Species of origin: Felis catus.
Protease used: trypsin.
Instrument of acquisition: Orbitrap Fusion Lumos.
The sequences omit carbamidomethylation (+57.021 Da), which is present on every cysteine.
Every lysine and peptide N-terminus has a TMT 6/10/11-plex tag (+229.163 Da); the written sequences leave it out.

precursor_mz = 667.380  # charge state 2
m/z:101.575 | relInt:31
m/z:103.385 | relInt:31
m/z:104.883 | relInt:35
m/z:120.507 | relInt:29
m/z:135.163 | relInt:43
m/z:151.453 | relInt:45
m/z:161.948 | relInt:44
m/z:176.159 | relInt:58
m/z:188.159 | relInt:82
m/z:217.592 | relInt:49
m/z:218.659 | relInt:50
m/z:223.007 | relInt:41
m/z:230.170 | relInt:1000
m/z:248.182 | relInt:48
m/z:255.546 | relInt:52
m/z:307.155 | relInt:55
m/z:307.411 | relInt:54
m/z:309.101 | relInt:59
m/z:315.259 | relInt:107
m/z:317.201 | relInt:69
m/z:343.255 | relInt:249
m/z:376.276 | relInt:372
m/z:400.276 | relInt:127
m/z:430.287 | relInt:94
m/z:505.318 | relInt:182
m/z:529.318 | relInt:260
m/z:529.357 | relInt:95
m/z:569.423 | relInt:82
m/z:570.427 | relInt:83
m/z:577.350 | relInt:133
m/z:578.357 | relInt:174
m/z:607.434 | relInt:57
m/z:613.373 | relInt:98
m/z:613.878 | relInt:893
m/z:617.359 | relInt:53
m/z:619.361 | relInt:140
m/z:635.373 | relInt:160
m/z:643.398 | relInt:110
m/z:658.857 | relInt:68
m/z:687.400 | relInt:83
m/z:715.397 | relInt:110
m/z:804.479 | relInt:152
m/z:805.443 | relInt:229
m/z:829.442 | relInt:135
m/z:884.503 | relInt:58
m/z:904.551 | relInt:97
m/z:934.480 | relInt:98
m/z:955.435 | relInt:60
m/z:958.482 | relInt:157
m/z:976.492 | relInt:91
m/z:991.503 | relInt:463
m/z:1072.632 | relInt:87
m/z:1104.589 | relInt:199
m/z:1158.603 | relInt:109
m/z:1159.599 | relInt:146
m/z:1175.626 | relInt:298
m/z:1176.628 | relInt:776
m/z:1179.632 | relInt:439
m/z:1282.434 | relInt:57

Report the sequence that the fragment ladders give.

Precursor m/z = 667.380, charge = 2+, neutral mass = 1332.745 Da.

y series read C-terminus first; origin at water plus a proton (19.018):
y1 376.276: +357.258 = K(+229.16)
y2 505.318: +129.042 = E
y3 619.361: +114.043 = N
y4 805.443: +186.082 = W
y5 934.480: +129.037 = E
y6 991.503: +57.023 = G
Between the last y ion and the whole peptide (MH+): 342.25 = L/I with the terminal +229.16

Here is the b series, read from the N-terminus and starting from a proton (1.007):
b1 343.255: +342.248 = L/I with the terminal +229.16
b2 400.276: +57.021 = G
b3 529.318: +129.042 = E
b4 715.397: +186.079 = W
b5 829.442: +114.045 = N
b6 958.482: +129.040 = E
Delta mass, final b ion to full peptide (MH+ minus water): 357.26 = K(+229.16)

For the matched peptide, LGEWNEK, the calculated mass is 1332.744 Da. Note that the steps do not separate L from I.

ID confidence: confident
Ions assigned:
230.170: intact tag
315.259: a1+
343.255: b1+
376.276: y1+
400.276: b2+
505.318: y2+
529.318: b3+
619.361: y3+
687.400: a4+
715.397: b4+
805.443: y4+
829.442: b5+
934.480: y5+
958.482: b6+
991.503: y6+